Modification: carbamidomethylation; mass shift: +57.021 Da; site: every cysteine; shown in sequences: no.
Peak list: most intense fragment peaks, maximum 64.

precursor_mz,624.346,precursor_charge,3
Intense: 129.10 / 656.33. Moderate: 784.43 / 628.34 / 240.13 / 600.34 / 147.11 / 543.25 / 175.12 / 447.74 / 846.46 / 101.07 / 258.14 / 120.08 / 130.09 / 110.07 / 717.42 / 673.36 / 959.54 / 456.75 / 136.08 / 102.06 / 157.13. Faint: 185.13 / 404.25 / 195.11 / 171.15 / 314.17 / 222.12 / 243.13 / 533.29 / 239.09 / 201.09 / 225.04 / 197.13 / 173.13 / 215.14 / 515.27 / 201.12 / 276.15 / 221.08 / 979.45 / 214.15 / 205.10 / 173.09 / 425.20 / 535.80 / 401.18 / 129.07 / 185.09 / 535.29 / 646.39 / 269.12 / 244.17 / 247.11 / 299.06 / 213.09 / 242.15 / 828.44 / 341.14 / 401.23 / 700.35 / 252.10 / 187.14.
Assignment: ERDAALKQLEALEKEK (almost certain, 99%)
Modifications: none; Molecular formula: C80H139N23O28; Share of listed intensity explained: 58%; Cleavages seen: 11 of 15; Protein match: Nuclear mitotic apparatus protein 1 (NUMA1, Q14980); Protein positions: 598-613; Organism: Homo sapiens
What each peak is: 101.07 -> imm(Q), 102.06 -> a(1), 129.10 -> y(1)-H2O, 130.09 -> y(1)-NH3, 147.11 -> y(1), 258.14 -> y(2)-H2O, 269.12 -> b(2)-NH3, 276.15 -> y(2), 314.17 -> internal-LEA, 401.18 -> b(3), 404.25 -> y(3), 447.74 -> b(8)-H2O++, 456.75 -> b(8)++, 533.29 -> y(4), 535.29 -> y(9)-H2O++, 535.80 -> y(9)-H2O++ iso1, 543.25 -> b(5), 628.34 -> a(6), 656.33 -> b(6), 717.42 -> y(6), 784.43 -> b(7), 828.44 -> y(7)-H2O, 846.46 -> y(7), 959.54 -> y(8)

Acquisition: Organism: Homo sapiens. Proteins were cut into peptides with trypsin. Method used for fragmentation: HCD.